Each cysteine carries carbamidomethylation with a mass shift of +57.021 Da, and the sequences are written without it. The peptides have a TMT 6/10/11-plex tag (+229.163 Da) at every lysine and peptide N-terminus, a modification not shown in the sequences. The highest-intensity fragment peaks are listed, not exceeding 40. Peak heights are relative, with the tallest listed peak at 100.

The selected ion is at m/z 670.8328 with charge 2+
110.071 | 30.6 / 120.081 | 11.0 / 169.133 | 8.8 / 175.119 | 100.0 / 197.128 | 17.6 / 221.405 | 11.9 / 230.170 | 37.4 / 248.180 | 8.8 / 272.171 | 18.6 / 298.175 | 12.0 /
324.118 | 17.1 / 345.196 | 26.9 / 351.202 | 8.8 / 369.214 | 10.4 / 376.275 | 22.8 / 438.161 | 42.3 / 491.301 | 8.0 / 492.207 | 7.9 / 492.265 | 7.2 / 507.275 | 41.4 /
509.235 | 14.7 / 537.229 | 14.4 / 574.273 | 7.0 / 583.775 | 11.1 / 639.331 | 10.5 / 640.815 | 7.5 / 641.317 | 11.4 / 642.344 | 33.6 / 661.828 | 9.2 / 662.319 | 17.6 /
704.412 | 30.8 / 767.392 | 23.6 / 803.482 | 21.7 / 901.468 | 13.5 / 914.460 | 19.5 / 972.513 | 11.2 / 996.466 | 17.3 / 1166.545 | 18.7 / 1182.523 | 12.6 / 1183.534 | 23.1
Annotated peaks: y1 = 175.119, y4 = 574.273, y7 = 996.466, b1 = 345.196, b2 = 492.265, b3 = 639.331, b4 = 767.392, b5 = 914.460, b7 = 1166.545, b7^2 = 583.775, precursor-H2O^2 = 661.828, precursor-NH3^2 = 662.319, H immonium = 110.071, F immonium = 120.081, intact tag = 230.170
Leading candidate: DFFQFHDR
Confidence: 0.99
Close rivals: n/a
Mods: only the fixed ones | Molecular formula: C60[13C]4H86N15[15N]O16 | Calculated monoisotopic mass: 1339.6512 Da | Mass error: -0.1 ppm | Protein match: Probable periplasmic serine endoprotease DegP-like (DQK91_06545, A0A6P1ZJX4) | Position in protein: 74-81 | Protein's organism: Oceanidesulfovibrio marinus | Residues whose order the peaks leave open: H6-D7

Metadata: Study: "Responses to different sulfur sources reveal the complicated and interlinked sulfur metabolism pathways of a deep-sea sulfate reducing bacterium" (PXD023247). Sample organism: Oceanidesulfovibrio marinus. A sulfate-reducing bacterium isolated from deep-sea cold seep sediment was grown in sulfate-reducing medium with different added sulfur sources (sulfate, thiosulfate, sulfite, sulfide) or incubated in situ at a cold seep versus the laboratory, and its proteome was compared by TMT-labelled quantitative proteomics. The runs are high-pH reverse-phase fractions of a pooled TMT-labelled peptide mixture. Experimental condition: run type: fraction series; strain: CS1; material: cells. Digestion was done with trypsin. Precursors were fragmented using HCD; instrument: Q Exactive Plus.